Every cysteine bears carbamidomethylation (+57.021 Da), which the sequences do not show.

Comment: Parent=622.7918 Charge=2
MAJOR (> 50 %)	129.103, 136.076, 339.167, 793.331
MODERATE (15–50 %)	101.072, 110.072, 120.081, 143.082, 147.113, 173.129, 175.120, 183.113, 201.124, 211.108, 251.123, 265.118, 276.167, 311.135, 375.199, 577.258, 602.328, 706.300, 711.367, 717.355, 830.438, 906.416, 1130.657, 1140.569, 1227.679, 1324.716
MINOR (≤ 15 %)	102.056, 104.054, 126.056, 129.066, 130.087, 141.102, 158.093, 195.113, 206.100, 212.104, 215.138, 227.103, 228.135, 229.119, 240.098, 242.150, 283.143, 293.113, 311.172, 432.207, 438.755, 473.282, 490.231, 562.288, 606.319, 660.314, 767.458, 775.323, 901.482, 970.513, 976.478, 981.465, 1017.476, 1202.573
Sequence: [Gln->pyro-Glu]-QVQLSESDAER
Confidence: confident
Molecular formula: C50H81N15O22
Calculated mass: 1243.5681 Da
Precursor error: +0.8 ppm
Explained intensity: 38%
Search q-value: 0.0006
Taxon: Trypanosoma brucei
Labelled peaks: 793.331 -> y7, 339.167 -> b3, 175.120 -> y1, 906.416 -> y8, 577.258 -> y5, 101.072 -> Q immonium, 706.300 -> y6, 183.113 -> a2, 375.199 -> y3, 211.108 -> b2, 311.172 -> a3, 102.056 -> E immonium, 158.093 -> y1-NH3, 775.323 -> y7-H2O

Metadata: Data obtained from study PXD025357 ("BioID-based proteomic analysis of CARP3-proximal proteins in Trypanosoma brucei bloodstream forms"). The biological source of the sample is Trypanosoma brucei. The study asks which proteins lie close to the flagellar tip protein CARP3, which is needed for social motility and tsetse fly salivary gland colonization in Trypanosoma brucei. Sample details: material: cells; time: bloodstream form. Proteolysis: trypsin. The measurements were made on Q Exactive. Fragment peaks have been charge-reduced to 1+ wherever their charge could be determined.